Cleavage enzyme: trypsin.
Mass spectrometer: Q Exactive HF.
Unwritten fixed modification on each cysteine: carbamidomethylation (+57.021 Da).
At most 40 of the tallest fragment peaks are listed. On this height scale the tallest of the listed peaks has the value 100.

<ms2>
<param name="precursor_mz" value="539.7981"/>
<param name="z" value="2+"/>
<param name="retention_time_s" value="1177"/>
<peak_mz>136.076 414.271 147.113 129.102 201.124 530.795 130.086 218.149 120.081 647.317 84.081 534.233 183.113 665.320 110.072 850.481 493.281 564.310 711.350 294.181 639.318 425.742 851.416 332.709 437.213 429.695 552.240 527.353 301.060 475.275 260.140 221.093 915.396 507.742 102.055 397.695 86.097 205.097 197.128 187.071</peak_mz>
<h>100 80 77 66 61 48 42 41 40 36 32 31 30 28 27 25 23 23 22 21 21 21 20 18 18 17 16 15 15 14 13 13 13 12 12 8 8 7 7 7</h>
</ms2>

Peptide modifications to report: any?
No reportable modification.

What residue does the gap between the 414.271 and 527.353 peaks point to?
The two peaks differ by 113.082; this matches leucine or isoleucine (L/I), residue mass 113.084.

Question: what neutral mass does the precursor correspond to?
Multiplying (m/z − 1.00728) by 2 gives a neutral mass of 1077.582 Da.

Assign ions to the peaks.
147.113: y1
218.149: y2
414.271: y4
527.353: y5
332.709: y6 2+
850.481: y8
425.742: y8 2+
475.275: y9 2+
552.240: b5
665.320: b6
129.102: y1-H2O
130.086: y1-NH3
534.233: b5-H2O
647.317: b6-H2O
102.055: a1
201.124: a2
530.795: p-H2O 2+
187.071: GE internal
197.128: PV internal
437.213: GEHI internal
84.081: immonium K-NH3
86.097: immonium L/I
110.072: immonium H

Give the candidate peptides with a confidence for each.
EVGEHIPVAK (almost certain)

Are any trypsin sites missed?
No site was missed.

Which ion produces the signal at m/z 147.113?
The ion y1 accounts for m/z 147.113: the last residue (K), charge 1+.